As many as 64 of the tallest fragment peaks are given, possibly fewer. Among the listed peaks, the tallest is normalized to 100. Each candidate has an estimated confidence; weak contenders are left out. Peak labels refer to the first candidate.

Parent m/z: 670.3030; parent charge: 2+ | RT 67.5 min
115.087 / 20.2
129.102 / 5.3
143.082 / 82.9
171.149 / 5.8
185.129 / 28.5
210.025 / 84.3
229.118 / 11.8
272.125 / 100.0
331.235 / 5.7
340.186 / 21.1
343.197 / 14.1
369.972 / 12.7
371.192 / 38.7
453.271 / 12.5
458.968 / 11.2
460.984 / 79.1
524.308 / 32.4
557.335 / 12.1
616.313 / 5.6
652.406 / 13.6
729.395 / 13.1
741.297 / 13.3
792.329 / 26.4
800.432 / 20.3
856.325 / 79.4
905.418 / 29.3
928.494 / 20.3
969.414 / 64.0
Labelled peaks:
741.30  y6
856.33  y7 +D
969.41  y8 +I
143.08  b2 +AA
272.13  b3 +E
371.19  b4 +V
792.33  y7-CH4SO
905.42  y8-CH4SO
115.09  a2
343.20  a4
229.12  int(EV)
Sequences that fit:
1. AAEVIDC[Carbamidomethyl]ATM[Oxidation]SR [90%]
Mods: carbamidomethylation on C7 and oxidation on M10
Chemical formula: C52H90N16O21S2
Theoretical neutral mass: 1338.5908 Da
Precursor mass error: +0.5 ppm
Share of listed intensity explained: 56%
Backbone bonds with an ion: 5 of 11
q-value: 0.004
Taxon: Pseudomonas putida
Neutral mass: 1338.591 Da
Order not shown by the fragments: C7-R12

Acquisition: Derived from Pseudomonas putida KT2440. Sample conditions: strain: PaW85 (KT2440 isogenic); material: whole cells; genotype: wild type; medium: M9 glucose + casamino acids; time: mid-log phase. Protein digestion was performed with trypsin. Instrument for these spectra: LTQ Orbitrap XL.